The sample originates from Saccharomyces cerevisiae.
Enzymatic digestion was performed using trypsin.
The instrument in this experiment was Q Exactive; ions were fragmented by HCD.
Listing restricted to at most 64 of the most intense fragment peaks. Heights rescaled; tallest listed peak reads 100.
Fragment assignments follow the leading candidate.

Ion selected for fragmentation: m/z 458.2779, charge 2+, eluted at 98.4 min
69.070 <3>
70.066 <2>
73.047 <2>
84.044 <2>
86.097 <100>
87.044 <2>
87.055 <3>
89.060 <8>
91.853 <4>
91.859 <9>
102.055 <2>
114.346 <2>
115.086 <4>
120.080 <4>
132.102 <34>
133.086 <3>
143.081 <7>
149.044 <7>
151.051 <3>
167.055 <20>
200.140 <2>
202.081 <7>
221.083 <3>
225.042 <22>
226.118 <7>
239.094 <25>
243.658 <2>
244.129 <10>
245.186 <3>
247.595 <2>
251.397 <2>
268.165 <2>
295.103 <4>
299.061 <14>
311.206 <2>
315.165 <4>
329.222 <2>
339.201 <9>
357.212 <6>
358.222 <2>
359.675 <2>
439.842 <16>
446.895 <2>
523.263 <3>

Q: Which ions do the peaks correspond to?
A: 132.102: y1+ +L; 245.186: y2+ +I; 143.081: b2+ +AA; 244.129: b3+ +T; 357.212: b4+ +L; 226.118: b3-H2O+; 339.201: b4-H2O+; 115.086: a2+; 202.081: int SN; 315.165: int ISN; 86.097: immonium L/I; 87.055: immonium N

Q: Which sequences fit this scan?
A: AATLISNIL (99%)

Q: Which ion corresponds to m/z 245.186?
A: m/z 245.186 = y2+; the last 2 residues (IL), charge 1+.

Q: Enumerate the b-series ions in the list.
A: b2, b3 and b4.

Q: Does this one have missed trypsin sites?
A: None were missed.